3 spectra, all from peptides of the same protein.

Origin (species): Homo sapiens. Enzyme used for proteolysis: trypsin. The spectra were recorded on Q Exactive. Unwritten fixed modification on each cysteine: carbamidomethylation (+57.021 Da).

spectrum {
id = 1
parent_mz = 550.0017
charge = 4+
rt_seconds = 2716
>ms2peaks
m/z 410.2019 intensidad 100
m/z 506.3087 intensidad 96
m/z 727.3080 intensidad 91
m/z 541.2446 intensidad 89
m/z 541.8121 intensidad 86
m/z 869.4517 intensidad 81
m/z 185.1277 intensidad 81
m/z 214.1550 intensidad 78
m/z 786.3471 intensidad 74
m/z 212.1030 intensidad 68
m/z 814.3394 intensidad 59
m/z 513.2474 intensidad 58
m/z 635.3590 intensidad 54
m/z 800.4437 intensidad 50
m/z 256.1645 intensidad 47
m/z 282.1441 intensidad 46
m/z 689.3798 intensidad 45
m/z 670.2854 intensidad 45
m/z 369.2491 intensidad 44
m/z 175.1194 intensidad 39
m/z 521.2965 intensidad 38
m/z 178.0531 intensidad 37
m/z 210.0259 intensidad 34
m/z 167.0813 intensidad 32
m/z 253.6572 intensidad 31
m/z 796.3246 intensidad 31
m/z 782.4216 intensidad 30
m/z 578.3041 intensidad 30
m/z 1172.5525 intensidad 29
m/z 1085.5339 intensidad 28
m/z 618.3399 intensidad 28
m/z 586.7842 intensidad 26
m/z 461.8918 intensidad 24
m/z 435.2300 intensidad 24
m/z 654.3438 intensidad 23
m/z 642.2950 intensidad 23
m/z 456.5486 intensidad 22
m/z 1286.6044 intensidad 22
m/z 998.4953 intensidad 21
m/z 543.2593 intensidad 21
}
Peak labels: y1 +R[Label:13C(6)15N(4)] = 185.13; y2 +A = 256.16; y3 +I = 369.25; y4 +H = 506.31; y4²⁺ = 253.66; y6 +FE = 782.42; y7 +S = 869.45; y7²⁺ = 435.23; y8 +E = 998.50; y9 +S = 1085.53; y10 +S = 1172.55; y10²⁺ = 586.78; y11 +N = 1286.60; y12³⁺ +P = 461.89; b2 +R[Label:13C(6)15N(4)]D = 282.14; b3 +Q = 410.20; b4 +M = 541.24; b5 +E = 670.29; b6 +G = 727.31; b7 +S = 814.34; b7-H2O = 796.32; a4 = 513.25; a5 = 642.30; a7 = 786.35; internal PN = 212.10
Call: R[Label:13C(6)15N(4)]DQMEGSPNSSESFEHIAR[Label:13C(6)15N(4)] 99%

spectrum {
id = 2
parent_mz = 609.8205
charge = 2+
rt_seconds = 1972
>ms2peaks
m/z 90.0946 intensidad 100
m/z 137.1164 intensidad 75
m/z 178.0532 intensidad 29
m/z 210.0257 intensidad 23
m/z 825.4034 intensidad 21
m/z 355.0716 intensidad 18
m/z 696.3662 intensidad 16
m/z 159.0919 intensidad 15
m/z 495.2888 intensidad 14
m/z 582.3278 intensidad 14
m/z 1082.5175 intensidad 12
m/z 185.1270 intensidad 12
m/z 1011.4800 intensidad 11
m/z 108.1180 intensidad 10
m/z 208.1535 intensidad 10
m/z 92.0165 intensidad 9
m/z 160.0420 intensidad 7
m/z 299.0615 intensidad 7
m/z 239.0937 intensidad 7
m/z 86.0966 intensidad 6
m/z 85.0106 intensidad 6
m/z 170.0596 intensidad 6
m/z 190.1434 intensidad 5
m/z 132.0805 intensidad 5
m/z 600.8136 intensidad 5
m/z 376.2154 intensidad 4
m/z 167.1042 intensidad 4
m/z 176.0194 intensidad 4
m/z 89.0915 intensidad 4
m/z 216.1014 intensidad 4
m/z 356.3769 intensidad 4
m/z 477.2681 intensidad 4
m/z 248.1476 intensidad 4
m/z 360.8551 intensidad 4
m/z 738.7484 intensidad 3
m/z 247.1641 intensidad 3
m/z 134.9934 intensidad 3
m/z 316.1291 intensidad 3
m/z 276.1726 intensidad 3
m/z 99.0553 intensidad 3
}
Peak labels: y1 +R[Label:13C(6)15N(4)] = 185.13; y4 +PNV = 495.29; y5 +S = 582.33; y6 +N = 696.37; y7 +E = 825.40; y8 +W = 1011.48; y9 +A = 1082.52; b2 +K[Label:13C(6)15N(2)]A = 208.15; b2-H2O = 190.14; b3-H2O = 376.22; precursor-H2O²⁺ = 600.81; imm(W) = 159.09
Call: K[Label:13C(6)15N(2)]AWENSPNVR[Label:13C(6)15N(4)] 99%

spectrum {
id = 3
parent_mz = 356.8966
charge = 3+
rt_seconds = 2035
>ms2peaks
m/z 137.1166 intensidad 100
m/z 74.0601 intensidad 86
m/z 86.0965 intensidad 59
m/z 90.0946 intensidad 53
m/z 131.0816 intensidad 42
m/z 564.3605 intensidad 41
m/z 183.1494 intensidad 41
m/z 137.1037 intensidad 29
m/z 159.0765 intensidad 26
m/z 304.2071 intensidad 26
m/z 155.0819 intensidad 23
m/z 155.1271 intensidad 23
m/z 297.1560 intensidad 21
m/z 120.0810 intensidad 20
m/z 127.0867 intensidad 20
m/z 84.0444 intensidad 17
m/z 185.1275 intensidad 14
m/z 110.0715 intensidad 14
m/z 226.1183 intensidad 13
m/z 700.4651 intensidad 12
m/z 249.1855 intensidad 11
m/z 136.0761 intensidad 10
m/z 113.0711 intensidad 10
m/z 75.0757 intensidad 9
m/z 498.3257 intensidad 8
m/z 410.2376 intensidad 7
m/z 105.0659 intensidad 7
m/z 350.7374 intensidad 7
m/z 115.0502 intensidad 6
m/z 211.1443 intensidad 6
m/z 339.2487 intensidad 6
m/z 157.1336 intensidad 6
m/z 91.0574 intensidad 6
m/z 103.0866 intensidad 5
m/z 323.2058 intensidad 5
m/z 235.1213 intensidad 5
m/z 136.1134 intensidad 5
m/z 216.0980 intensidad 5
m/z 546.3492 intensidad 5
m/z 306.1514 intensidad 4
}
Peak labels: y1 +K[Label:13C(6)15N(2)] = 155.13; y3 +AI = 339.25; y5 +PQ = 564.36; y6 +K[Label:13C(6)15N(2)] = 700.47; y6²⁺ = 350.74; y8³⁺ +PI = 304.21; b2 +TG = 159.08; y1-H2O = 137.12; a1 = 74.06; a2 = 131.08; internal PQA = 297.16; internal PQAI = 410.24; imm(Q-NH3) = 84.04; imm(L/I) = 86.10
Call: TGPIK[Label:13C(6)15N(2)]PQAIK[Label:13C(6)15N(2)] 99%

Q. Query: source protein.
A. Protein PRRC2C (PRRC2C, Q9Y520).